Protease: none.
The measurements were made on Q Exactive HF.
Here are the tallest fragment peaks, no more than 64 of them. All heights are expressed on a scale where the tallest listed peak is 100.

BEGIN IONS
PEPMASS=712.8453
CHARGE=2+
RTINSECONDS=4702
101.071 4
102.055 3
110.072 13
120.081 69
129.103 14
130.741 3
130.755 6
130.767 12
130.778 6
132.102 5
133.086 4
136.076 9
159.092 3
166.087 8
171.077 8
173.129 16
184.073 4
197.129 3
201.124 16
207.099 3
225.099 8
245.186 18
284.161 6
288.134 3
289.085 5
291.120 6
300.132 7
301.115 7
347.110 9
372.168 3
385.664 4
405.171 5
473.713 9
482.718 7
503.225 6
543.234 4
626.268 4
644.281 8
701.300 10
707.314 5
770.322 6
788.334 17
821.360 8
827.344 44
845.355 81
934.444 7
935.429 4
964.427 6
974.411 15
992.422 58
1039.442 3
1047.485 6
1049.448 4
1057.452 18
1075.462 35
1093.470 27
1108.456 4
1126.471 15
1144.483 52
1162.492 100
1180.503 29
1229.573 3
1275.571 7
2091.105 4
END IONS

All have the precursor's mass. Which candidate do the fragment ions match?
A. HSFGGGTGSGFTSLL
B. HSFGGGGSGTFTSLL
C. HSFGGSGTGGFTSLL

A
Matches among the b and y ions: 12 for A, 9 for B and 9 for C.

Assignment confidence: secure, 99%
Peaks accounted for: 1162.492 (b13-18); 845.355 (b10); 120.081 (imm F); 992.422 (b11); 827.344 (b10-18); 1075.462 (b12-18); 1180.503 (b13); 1093.470 (b12); 245.186 (y2); 788.334 (b9); 201.124 (internal SL); 173.129 (internal SL-28); 974.411 (b11-18); 110.072 (imm H); 701.300 (b8); 644.281 (b7); 225.099 (b2); 1275.571 (b14-18); 770.322 (b9-18); 964.427 (a11); 132.102 (y1); 543.234 (b6); 626.268 (b7-18); 385.664 (b9-18^2); 372.168 (b3)